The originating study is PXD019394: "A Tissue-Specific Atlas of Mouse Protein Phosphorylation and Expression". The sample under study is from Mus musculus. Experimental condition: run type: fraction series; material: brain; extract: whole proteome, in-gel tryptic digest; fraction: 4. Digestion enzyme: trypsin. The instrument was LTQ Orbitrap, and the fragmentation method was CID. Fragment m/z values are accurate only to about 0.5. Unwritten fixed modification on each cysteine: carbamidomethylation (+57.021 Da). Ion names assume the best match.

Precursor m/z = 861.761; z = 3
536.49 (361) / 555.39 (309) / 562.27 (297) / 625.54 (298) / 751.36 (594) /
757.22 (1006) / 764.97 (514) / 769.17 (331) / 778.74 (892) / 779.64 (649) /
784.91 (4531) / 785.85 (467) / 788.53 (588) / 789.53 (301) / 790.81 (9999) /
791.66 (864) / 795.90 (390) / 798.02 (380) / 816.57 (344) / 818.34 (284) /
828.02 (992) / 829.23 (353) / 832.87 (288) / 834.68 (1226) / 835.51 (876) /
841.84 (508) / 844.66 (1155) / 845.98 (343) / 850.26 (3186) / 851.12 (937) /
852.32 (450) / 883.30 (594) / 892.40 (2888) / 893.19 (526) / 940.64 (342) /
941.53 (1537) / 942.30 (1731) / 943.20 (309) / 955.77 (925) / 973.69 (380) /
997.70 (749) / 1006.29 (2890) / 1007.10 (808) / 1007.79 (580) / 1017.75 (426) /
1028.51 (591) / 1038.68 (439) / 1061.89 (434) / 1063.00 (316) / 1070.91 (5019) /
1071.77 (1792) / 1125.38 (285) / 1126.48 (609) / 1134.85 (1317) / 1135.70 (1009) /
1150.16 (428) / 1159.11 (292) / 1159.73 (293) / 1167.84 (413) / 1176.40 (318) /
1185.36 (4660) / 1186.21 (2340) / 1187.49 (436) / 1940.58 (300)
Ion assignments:
625.54: y5
788.53: y6 +Y
892.40: y14(2+)
941.53: y15(2+) +V
1006.29: y16(2+) +E
1134.85: y18(2+) +QE
1185.36: y19(2+) +T
790.81: y19(3+)
841.84: b14(2+)
555.39: b5-H2O
832.87: b14-H2O(2+)
1070.91: y17(2+) or b18-H2O(2+)
789.53: y6 13C
Shortlist:
  TLTQEEVEM(ox)LYEEALYTVLHR 0.90
Mods: oxidation on M9
Calculated mass: 2582.2574 Da
Share of listed intensity explained: 44%
Backbone bonds with an ion: 8 of 20
Source protein: BAI1-associated protein 3 (Baiap3, Q80TT2)
Residues: 93-113
Organism: Mus musculus
Measured neutral mass: 2582.261 Da
Order taken from the database: T1-L2, Q4-E5, E8-A14, T17-R21